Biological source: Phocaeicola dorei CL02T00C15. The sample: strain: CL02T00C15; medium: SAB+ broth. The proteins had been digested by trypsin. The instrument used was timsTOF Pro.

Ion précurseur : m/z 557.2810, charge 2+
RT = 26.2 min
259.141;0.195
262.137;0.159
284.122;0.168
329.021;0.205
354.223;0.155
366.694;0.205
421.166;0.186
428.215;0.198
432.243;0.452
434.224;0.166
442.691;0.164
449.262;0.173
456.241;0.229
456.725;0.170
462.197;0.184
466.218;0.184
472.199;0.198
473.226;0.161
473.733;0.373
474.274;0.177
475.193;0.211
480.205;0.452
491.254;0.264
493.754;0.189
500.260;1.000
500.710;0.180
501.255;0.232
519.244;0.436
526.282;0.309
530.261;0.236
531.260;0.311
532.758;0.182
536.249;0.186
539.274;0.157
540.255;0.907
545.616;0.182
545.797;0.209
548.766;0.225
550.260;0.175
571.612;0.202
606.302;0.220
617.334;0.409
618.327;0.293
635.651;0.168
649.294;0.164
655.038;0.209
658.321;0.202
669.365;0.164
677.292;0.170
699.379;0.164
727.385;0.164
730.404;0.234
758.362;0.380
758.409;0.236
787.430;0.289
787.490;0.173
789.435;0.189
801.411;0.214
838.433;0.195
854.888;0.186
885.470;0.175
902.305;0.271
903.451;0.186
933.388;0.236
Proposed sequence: NPDGLNAAVDK (prob. 0.99)
PTMs: none
Molecular formula: C46H76N14O18
Monoisotopic mass: 1112.5462 Da
Precursor error: +1.1 ppm
Matched intensity: 22%
Backbone bonds with an ion: 6 of 10
Protein match: Alanine--tRNA ligase (alaS, A0A5C6L766)
Species: Phocaeicola dorei
Matched peaks: 262.137: y2, 432.243: y4, 480.205: b5-NH3, 491.254: y10-H2O++, 500.260: y10++, 548.766: parent-NH3++, 617.334: y6, 730.404: y7, 787.430: y8